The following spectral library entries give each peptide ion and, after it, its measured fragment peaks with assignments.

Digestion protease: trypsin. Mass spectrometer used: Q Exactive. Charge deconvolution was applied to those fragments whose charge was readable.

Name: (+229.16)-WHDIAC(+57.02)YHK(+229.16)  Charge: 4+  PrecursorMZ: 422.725
	120.0810 (I=0.01)
	133.0432 (I=0.10) = Imm-C(cam)
	136.0759 (I=0.22) = Imm-Y
	156.0770 (I=0.03)
	157.1337 (I=0.02)
	158.0925 (I=0.01)
	159.0920 (I=0.02) = Imm-W
	173.1497 (I=0.02)
	175.1192 (I=0.05)
	176.1598 (I=0.02)
	186.1530 (I=0.02)
	188.1599 (I=0.02)
	201.1236 (I=0.16) = internal DI-CO
	204.0804 (I=0.03) = internal AC(+57.02)-CO
	210.1023 (I=0.01)
	210.1460 (I=0.03)
	210.1523 (I=0.02)
	215.0485 (I=0.02)
	222.1027 (I=0.36)
	229.1185 (I=0.08) = internal DI
	229.1668 (I=0.02)
	230.1703 (I=0.42) = cleaved tag
	232.0751 (I=0.05) = internal AC(+57.02)
	234.1027 (I=0.04)
	240.6497 (I=0.02)
	247.1969 (I=0.02)
	248.1808 (I=0.05)
	253.0930 (I=0.03) = internal HD
	262.6588 (I=0.03)
	288.2029 (I=0.07)
	296.1064 (I=0.05)
	300.1553 (I=0.03) = internal DIA
	301.1297 (I=0.03) = internal YH
	304.2183 (I=0.15)
	329.2386 (I=0.01)
	334.1691 (I=0.01)
	343.2549 (I=0.02)
	355.2070 (I=0.02)
	375.2720 (I=0.02)
	376.2758 (I=0.54) = y1
	386.2602 (I=0.01)
	388.2549 (I=0.04) = a1
	416.2498 (I=0.07) = b1
	456.3389 (I=0.02)
	461.1597 (I=0.01) = internal C(+57.02)YH
	495.3240 (I=0.01) = y2-H2O
	508.2872 (I=0.10)
	512.3320 (I=0.01)
	513.3350 (I=0.54) = y2
	525.3137 (I=1.00) = a2
	553.3087 (I=0.24) = b2
	557.3499 (I=0.05)
	571.3647 (I=0.02)
	596.3506 (I=0.06)
	668.3354 (I=0.67) = b3
	676.3986 (I=0.16) = y3
	735.4145 (I=0.05)
	753.4247 (I=0.16) = a4
	781.4197 (I=0.12) = b4
	819.4019 (I=0.01) = y4-NH3
	836.4285 (I=0.09) = y4
	852.4566 (I=0.07) = b5
	907.4656 (I=0.08) = y5
	1135.5771 (I=0.02) = y7
Confidence in the match: 0.99

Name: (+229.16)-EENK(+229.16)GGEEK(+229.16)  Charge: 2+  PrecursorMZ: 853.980
	138.0554 (I=0.02)
	155.1264 (I=0.03)
	156.1235 (I=0.01)
	157.1331 (I=0.01)
	158.1365 (I=0.03)
	159.1335 (I=0.03)
	173.1500 (I=0.02)
	175.1195 (I=0.02)
	175.1569 (I=0.01)
	176.1601 (I=0.03)
	186.1534 (I=0.01)
	188.1600 (I=0.02)
	230.1707 (I=0.29) = cleaved tag
	248.1812 (I=0.03)
	331.2184 (I=0.02) = a1
	359.2134 (I=0.04) = b1
	376.2765 (I=0.10) = y1
	460.2614 (I=0.02) = a2
	473.3293 (I=0.02)
	488.2564 (I=0.04) = b2
	505.3193 (I=0.04) = y2
	553.3355 (I=0.02) = y6 2+
	602.3008 (I=0.02) = b3
	691.3839 (I=0.02) = y4
	748.4055 (I=0.07) = y5
	805.4393 (I=0.01)
	844.9769 (I=0.02) = precursor-H2O 2+
	931.5632 (I=0.02) = a4
	959.5577 (I=0.03) = b4
	1016.5784 (I=0.02) = b5
	1061.5779 (I=0.01)
	1064.5878 (I=0.01)
	1067.5612 (I=0.06)
	1073.6021 (I=0.01) = b6
	1105.6642 (I=0.01) = y6
	1136.6863 (I=0.02)
	1174.6482 (I=0.02) = a7
	1202.6414 (I=0.04) = b7
	1219.7069 (I=0.06) = y7
	1303.6970 (I=0.01) = a8
	1331.6844 (I=0.05) = b8
	1348.7505 (I=0.05) = y8
	1349.6945 (I=0.06)
	1390.7012 (I=0.01)
	1392.6989 (I=0.02)
	1398.7197 (I=0.01)
	1477.7913 (I=0.04)
	1531.8066 (I=0.08)
	1534.8138 (I=0.04)
	1548.8278 (I=0.49)
	1552.8372 (I=0.20)
	1689.9346 (I=0.04)
	1706.9561 (I=1.00) = precursor
Confidence in the match: 0.99